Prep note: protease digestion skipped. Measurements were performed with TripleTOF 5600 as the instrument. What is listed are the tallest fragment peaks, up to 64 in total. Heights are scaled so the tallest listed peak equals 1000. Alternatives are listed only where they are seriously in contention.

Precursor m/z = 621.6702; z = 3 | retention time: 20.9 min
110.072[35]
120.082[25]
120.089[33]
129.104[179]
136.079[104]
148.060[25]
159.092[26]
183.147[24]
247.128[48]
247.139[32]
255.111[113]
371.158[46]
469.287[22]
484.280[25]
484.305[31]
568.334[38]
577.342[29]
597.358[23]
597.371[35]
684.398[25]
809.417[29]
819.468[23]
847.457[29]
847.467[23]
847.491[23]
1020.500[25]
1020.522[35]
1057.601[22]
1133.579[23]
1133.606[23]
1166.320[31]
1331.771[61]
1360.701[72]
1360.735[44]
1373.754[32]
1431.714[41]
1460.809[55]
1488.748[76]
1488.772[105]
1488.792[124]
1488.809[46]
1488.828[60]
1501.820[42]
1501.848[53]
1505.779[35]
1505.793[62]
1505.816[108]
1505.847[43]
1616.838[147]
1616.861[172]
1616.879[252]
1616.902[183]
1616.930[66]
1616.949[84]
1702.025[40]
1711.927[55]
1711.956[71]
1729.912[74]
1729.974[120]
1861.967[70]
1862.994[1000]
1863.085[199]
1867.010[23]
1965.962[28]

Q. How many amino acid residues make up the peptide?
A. 16 residues long.

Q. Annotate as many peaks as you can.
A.
m/z 247.13: y2 +LD
m/z 484.28: b4
m/z 597.37: b5 +L
m/z 684.40: b6 +S
m/z 847.47: b7 +Y
m/z 1360.74: b11
m/z 1488.77: b13 +AG
m/z 1616.88: b14 +K
m/z 1729.97: b15 +L
m/z 255.11: b2-NH3
m/z 1711.96: b15-H2O
m/z 819.47: a7
m/z 1862.99: parent

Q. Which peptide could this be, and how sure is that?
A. DRLVLSYVREEAGKLD - 99%

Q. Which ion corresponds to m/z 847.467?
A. The peak at m/z 847.467 belongs to b7, i.e. the first 7 residues (DRLVLSY), charge 1+.